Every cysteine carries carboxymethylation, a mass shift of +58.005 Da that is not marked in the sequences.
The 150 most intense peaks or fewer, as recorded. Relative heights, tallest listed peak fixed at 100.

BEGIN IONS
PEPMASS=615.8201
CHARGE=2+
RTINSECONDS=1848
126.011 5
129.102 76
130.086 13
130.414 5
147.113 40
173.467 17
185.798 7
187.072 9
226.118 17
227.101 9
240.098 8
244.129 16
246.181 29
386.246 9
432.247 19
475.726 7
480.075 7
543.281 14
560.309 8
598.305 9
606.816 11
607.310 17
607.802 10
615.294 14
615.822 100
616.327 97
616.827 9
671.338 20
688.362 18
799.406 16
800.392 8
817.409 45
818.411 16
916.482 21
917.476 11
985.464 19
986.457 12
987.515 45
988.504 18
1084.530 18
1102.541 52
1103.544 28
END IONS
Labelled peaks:
| m/z | ion |
|---|---|
| 129.10 | y1-H2O |
| 130.09 | y1-NH3 |
| 147.11 | y1 |
| 187.07 | int(DA) |
| 226.12 | b2-H2O |
| 227.10 | b2-NH3 |
| 244.13 | b2 |
| 246.18 | y2 |
| 432.25 | y4 |
| 543.28 | b5 |
| 560.31 | y5 |
| 606.82 | parent-H2O 2+ |
| 607.31 | parent-NH3 2+ |
| 615.82 | parent 2+ |
| 616.33 | parent 2+ M+1 |
| 616.83 | parent 2+ M+2 |
| 671.34 | b6 |
| 688.36 | y6 |
| 799.41 | b7 |
| 800.39 | y7-NH3 |
| 817.41 | y7 |
| 818.41 | y7 M+1 |
| 916.48 | y8 |
| 985.46 | b9 |
| 987.52 | y9 |
| 1084.53 | b10 |
| 1102.54 | y10 |
| 1103.54 | y10 M+1 |
Matches: {"KDAVEQQGEVK": "99%"}
Mass error: +0.4 ppm; Intensity explained: 85%; Bonds covered: 9 of 10; Source protein: Cell growth-regulating nucleolar protein (LYAR, Q9NX58); Position in protein: 175-185; Species: Homo sapiens; Neutral mass: 1229.626 Da; Peptide ends: one end was not made by the enzyme

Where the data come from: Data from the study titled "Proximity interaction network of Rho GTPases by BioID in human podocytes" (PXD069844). Sample from Homo sapiens. Recorded for this sample: material: immortalized podocytes, streptavidin pulldown. Protein digestion was performed with trypsin. For these measurements the instrument was Orbitrap Fusion.